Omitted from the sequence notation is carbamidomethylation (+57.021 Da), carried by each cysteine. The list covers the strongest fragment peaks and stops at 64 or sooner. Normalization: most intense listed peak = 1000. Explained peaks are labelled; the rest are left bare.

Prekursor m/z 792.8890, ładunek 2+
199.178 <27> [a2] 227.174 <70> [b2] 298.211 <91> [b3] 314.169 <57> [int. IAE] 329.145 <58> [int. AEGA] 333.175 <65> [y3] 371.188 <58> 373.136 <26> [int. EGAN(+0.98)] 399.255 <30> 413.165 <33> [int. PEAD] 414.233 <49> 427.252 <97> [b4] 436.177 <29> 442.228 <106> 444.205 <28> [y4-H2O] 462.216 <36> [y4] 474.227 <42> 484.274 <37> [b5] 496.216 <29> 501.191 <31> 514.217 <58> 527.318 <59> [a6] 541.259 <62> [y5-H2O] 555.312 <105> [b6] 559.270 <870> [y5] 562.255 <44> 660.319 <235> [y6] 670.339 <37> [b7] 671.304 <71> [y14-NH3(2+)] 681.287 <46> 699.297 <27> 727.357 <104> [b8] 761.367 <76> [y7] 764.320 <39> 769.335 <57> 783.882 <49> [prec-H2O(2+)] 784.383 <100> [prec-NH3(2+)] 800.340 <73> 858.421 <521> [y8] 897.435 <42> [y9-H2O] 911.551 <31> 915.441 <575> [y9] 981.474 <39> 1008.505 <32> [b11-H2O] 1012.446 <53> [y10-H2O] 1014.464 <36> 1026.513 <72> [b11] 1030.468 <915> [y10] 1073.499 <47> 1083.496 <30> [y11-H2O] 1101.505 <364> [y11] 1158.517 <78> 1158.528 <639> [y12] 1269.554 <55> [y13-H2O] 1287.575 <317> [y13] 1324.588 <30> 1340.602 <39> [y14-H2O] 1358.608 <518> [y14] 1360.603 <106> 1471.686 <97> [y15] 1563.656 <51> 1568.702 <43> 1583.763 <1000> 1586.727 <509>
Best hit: IIAEGAN(+0.98)GPTTPEADK
Estimated probability: 99%
Chemical formula: C67H109N17O27
Calculated monoisotopic mass: 1583.7679 Da
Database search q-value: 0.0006
From protein: Glutamate dehydrogenase 1, mitochondrial (Glud1, P26443)
Organism: Mus musculus
Neutral mass: 1583.763 Da

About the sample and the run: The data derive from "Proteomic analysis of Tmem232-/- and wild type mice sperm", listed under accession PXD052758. The origin of the sample is Mus musculus. Conditions of this sample: material: sperm from caudal epididymis; time: 8 weeks old; multiplexed genotypes: Tmem232 knockout and wild type. Digestion of the proteins employed trypsin. Mass spectrometer: timsTOF Pro. Fragments with a clear isotope pattern were recalculated as singly charged ions.